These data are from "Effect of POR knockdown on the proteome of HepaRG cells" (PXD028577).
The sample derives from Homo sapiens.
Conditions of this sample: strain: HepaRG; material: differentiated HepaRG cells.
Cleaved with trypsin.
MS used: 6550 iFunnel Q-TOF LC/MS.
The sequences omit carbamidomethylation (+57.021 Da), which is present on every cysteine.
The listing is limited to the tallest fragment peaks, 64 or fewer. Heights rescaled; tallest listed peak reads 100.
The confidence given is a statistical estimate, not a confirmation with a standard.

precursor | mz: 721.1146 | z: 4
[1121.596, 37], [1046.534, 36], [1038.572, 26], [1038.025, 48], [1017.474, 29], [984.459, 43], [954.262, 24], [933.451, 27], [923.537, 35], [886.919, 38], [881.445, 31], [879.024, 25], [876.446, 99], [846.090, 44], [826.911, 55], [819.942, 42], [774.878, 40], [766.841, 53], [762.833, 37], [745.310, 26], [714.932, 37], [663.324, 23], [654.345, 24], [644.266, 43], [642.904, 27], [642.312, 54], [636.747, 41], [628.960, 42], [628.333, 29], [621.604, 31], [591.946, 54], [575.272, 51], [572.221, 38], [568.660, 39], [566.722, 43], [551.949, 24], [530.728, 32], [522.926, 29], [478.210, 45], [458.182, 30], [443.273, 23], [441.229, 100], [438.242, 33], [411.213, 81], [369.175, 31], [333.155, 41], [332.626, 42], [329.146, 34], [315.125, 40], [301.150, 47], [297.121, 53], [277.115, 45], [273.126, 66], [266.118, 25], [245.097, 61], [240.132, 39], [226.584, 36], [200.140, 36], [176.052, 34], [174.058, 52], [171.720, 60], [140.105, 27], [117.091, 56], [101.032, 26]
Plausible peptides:
* (carb)-GDLENAFLNLVQCIQNKPLYFADR (0.35)
Precursor neutral mass: 2880.429 Da
Labelled peaks: a3 301.15, b3 329.15, internal NAF 333.16, y7++ 441.23, b4 458.18, b5 572.22, y13++ 826.91, y14++ 876.45, y7 881.45, b9 1017.47, y17-NH3++ 1038.03, y17++ 1046.53